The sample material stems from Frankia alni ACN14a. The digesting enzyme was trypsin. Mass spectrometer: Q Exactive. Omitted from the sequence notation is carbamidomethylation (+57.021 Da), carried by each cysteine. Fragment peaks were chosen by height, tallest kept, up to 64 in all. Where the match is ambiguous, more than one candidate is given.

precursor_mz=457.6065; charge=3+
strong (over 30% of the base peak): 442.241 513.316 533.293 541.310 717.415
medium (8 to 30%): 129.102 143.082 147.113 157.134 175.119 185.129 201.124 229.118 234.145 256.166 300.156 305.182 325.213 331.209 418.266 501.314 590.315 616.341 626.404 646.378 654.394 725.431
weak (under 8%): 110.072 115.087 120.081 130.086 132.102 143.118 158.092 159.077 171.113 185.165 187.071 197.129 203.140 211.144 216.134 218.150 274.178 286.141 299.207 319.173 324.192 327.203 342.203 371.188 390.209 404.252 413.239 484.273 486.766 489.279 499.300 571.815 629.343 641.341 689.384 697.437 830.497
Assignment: REVGVIAIDLASK
Match probability: 99%
Modifications: none
Chemical formula: C60H107N17O19
Mass error: +3.5 ppm
Matched intensity: 69%
Bonds covered: 9 of 12
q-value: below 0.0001
Observed mass: 1369.798 Da
Stretches of unproven order: R1-G4
Ion assignments: 541.310 b5, 513.316 a5, 533.293 y5, 717.415 y7, 442.241 b4, 654.394 b6, 185.129 int(IA), 646.378 y6, 157.134 int(IA-CO), 256.166 int(VGV), 305.182 y3, 234.145 y2, 300.156 int(AID), 418.266 y4, 229.118 int(EV), 725.431 b7, 129.102 y1-H2O, 201.124 y4-NH3²⁺, 147.113 y1, 413.239 int(IAID), 697.437 a7, 286.141 int(EVG), 830.497 y8, 159.077 int(AS), 216.134 y2-H2O, 342.203 int(IDL), 130.086 y1-NH3